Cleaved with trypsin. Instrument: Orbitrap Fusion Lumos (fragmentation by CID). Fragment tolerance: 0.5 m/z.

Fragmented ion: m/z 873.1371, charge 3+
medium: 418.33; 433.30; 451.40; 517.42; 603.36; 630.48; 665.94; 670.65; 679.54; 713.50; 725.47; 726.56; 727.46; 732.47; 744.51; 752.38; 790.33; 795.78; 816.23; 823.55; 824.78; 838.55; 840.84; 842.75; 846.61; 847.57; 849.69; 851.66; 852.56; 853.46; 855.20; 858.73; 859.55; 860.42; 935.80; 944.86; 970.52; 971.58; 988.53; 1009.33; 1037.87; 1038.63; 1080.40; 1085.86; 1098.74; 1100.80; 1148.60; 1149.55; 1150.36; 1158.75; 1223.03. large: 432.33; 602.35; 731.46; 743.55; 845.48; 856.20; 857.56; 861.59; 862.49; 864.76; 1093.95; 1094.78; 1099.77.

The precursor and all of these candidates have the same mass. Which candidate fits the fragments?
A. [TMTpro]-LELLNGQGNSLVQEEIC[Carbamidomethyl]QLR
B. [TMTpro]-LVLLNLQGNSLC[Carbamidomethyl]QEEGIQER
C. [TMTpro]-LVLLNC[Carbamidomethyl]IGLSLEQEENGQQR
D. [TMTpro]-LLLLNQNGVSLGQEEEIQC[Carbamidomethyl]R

It's B: [TMTpro]-LVLLNLQGNSLC[Carbamidomethyl]QEEGIQER.

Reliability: 0.99
Peak identities: b1 418.33; y3 432.33; b2 517.42; y5 602.35; b3 630.48; y11-H2O^2+ 665.94; b4-H2O 725.47; y6 731.46; b4 743.55; b4 13C 744.51; b5 857.56; b5 13C 858.73; y7 860.42; y8 988.53; b17^2+ 1093.95; b7 1098.74; y9 1148.60